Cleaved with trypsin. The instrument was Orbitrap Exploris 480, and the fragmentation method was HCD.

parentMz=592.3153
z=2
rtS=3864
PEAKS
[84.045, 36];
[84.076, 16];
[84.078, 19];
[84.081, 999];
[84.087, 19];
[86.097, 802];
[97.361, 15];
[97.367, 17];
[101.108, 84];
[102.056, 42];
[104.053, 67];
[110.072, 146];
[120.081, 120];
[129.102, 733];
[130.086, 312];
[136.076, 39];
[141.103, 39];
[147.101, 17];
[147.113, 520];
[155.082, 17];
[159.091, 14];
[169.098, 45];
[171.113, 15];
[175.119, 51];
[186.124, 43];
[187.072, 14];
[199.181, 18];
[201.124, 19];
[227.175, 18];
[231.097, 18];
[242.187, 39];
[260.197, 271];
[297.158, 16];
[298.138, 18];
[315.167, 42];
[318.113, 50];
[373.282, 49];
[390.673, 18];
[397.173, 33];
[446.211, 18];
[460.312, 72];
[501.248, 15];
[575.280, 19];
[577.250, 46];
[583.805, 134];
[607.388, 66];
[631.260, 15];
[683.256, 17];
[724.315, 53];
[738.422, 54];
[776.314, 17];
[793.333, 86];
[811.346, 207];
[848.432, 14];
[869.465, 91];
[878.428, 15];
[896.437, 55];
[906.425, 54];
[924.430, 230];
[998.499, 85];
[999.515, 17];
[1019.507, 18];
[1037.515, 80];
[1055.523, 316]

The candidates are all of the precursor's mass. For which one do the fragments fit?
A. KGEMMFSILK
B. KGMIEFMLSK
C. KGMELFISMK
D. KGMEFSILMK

Answer: A
Matched b and y ions: 17 for A, 5 for B, 7 for C and 7 for D.

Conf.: secure, 99%
Peaks accounted for: 84.05 E-H2O immonium | 84.08 K-NH3 immonium | 86.10 L/I immonium | 101.11 a1 | 102.06 E immonium | 104.05 M immonium | 120.08 F immonium | 129.10 y1-H2O | 130.09 y1-NH3 | 147.11 y1 | 169.10 b2-NH3 | 186.12 b2 | 187.07 internal GE | 199.18 internal IL-CO | 201.12 internal SI | 227.18 internal IL | 242.19 y2-H2O | 260.20 y2 | 297.16 b3-H2O | 298.14 b3-NH3 | 315.17 b3 | 318.11 internal GEM | 373.28 y3 | 397.17 b7-H2O++ | 446.21 b4 | 460.31 y4 | 577.25 b5 | 583.81 precursor-NH3++ | 607.39 y5 | 724.32 b6 | 738.42 y6 | 793.33 b7-H2O | 811.35 b7 | 869.47 y7 | 896.44 a8 | 906.43 b8-H2O | 924.43 b8 | 998.50 y8 | 1019.51 b9-H2O | 1037.52 b9 | 1055.52 y9